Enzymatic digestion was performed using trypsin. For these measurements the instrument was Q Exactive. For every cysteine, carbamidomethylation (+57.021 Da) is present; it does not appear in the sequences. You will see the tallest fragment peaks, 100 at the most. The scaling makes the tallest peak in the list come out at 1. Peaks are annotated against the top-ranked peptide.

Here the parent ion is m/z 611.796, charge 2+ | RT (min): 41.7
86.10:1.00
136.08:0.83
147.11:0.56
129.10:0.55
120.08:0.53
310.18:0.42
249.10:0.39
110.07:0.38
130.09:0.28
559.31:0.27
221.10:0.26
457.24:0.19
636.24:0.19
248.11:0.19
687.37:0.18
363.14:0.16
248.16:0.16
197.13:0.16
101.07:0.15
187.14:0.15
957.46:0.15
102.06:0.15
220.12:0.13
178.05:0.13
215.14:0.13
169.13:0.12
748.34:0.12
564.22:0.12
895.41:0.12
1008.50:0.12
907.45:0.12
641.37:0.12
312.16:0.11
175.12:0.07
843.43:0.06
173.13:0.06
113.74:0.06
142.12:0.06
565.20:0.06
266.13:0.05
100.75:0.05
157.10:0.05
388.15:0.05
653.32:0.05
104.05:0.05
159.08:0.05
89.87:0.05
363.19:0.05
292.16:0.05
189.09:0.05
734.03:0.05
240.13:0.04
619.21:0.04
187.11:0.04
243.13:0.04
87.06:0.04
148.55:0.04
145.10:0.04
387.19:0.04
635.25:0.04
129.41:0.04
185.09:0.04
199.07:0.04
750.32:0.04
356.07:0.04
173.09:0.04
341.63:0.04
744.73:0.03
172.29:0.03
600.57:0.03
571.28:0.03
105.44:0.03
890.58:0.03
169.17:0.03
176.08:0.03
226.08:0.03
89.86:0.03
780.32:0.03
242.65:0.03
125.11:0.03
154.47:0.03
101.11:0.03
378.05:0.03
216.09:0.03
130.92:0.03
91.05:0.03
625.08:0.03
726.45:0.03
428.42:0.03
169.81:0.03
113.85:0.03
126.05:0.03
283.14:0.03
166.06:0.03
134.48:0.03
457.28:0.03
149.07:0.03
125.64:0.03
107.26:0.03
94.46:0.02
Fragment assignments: y1 147.11 | y2 310.18 | y3 457.24 | y5 641.37 | y7 843.43 | y8 957.46 | b2 266.13 | y1-H2O 129.10 | y1-NH3 130.09 | y2-H2O 292.16 | b2-H2O 248.11 | b2-NH3 249.10 | b3-NH3 363.14 | b5-H2O 564.22 | b5-NH3 565.20 | b6-H2O 635.25 | b6-NH3 636.24 | b7-H2O 748.34 | b8-H2O 895.41 | a1 101.07 | internal SDAL 387.19 | internal NSDA 388.15 | imm(L/I) 86.10 | imm(N) 87.06 | imm(K) 101.11 | imm(H) 110.07 | imm(F) 120.08 | imm(Y) 136.08
Suggested sequence: QHNSDALFYK
Confidence in the match: very high, 99%
Precursor neutral mass: 1221.577 Da
Residues whose order the peaks leave open: Q1-H2, S4-D5, A6-L7